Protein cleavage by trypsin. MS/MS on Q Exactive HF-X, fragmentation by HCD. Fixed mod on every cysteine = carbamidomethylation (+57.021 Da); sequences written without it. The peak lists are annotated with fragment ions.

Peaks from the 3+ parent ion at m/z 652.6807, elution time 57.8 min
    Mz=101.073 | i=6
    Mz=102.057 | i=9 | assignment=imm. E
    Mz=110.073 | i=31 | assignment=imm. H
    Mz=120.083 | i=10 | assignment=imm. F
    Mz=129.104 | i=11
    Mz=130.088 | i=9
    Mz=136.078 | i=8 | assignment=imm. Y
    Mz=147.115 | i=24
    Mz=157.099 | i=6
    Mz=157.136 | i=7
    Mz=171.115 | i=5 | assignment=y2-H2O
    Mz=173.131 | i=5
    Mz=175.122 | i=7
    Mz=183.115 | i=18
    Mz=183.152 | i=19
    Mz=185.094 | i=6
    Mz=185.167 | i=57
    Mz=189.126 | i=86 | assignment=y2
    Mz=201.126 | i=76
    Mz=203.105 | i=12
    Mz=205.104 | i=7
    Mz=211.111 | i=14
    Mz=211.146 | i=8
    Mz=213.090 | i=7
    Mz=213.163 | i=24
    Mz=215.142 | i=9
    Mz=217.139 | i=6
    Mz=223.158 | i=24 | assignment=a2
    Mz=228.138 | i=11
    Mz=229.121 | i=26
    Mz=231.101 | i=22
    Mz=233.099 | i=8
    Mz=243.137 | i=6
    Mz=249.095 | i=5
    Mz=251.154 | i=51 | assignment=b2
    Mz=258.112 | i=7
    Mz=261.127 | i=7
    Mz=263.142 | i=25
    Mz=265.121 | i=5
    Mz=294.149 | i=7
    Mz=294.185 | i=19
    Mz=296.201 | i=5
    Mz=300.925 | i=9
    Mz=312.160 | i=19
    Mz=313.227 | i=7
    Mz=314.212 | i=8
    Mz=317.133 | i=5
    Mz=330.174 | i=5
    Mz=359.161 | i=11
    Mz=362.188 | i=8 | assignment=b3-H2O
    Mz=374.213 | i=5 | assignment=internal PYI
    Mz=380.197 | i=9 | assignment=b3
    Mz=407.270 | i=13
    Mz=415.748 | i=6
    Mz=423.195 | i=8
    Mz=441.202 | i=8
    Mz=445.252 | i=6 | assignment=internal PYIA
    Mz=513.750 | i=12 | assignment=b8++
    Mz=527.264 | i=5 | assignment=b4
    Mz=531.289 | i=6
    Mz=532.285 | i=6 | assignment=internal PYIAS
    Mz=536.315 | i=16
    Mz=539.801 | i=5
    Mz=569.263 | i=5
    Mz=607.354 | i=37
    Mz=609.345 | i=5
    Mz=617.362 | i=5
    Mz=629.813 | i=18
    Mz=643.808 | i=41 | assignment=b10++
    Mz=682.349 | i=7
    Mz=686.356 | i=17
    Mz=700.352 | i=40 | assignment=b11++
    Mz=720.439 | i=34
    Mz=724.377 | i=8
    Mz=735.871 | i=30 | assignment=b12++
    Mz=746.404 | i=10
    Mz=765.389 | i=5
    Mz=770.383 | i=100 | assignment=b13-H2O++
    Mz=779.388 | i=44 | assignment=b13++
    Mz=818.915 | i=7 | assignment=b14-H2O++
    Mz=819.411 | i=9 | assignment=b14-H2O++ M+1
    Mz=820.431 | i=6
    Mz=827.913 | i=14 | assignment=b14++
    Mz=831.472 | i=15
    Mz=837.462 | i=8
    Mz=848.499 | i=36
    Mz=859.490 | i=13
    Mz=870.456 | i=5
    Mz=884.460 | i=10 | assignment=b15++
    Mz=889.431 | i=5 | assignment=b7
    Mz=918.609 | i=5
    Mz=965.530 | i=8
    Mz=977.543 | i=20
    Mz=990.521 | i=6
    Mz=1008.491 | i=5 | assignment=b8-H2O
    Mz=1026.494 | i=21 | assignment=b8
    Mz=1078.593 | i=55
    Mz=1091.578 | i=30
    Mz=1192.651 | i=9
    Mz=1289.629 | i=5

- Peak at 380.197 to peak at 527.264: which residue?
  The step is 147.067; phenylalanine (F) has residue mass 147.068 and matches it.

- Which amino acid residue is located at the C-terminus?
  Glycine, symbol G.

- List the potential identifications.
  HLEFFNTHPYIASPILG
Confidence: 99%

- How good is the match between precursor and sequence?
  The error is +13.3 ppm, given a calculated m/z of 652.6720.

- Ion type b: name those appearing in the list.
  b2, b3, b4, b7, b8, b10, b11, b12, b13, b14 and b15.